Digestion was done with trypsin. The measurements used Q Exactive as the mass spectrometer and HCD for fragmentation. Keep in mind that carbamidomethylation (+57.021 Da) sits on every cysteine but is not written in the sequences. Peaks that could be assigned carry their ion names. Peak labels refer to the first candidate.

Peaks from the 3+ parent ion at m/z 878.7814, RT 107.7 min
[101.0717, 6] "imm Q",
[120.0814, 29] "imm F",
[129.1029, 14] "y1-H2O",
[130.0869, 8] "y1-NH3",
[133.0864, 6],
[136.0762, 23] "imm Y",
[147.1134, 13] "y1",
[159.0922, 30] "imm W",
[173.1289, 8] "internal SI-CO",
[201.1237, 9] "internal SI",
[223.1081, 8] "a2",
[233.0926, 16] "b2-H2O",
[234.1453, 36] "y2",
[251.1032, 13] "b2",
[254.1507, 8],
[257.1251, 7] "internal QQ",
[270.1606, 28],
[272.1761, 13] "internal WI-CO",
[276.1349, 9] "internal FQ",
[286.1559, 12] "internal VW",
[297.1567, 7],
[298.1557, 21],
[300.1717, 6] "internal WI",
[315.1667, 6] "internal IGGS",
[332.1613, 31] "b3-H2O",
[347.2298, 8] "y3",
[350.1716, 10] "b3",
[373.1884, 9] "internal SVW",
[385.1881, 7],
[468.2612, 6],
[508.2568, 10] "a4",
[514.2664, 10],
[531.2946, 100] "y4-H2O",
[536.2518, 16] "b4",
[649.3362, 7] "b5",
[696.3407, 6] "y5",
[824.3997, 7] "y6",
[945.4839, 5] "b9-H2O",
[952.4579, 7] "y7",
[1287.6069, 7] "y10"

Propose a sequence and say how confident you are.
* YSVWIGGSILASLSTFQQM[Oxidation]W[Oxidation]ISK - good, 90%

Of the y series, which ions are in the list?
y1, y2, y3, y5, y6, y7 and y10.

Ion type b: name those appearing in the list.
b2, b3, b4 and b5.